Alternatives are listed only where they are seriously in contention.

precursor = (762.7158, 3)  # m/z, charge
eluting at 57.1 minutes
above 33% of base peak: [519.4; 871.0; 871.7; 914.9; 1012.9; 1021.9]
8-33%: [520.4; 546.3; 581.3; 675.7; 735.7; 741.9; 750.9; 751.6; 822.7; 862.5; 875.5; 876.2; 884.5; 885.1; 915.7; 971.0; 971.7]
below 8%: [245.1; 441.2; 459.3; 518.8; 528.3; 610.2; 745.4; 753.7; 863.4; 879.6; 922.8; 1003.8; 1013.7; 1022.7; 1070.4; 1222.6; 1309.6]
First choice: M[Oxidation]PTLSPPPQSLMKPMDFPQK
Conf.: 90%
Modifications: oxidation on M1 | Molecular formula: C102H164N24O29S3 | Theoretical neutral mass: 2285.1258 Da | Precursor error: -0.1 ppm | Bond coverage: 7 of 19 | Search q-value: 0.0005
Interpreted peaks:
mz,ion
245.1,b2+
459.3,b4+
519.4,y4+
520.4,y4+ 13C
528.3,b5-H2O+
546.3,b5+
581.3,y15+++
610.2,y16+++
822.7,y14++
862.5,y7+
863.4,y7+ 13C
871.0,y15++
875.5,b16-H2O++
884.5,b16++
914.9,y16++
971.0,y17++
1021.9,y18++

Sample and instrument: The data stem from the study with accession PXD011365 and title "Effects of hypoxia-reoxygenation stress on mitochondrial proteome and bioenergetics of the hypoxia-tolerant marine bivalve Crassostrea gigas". Species sampled: Magallana gigas. Digestion protease: trypsin. Precursor fragmentation: CID. Fragment tolerance: 0.5 m/z.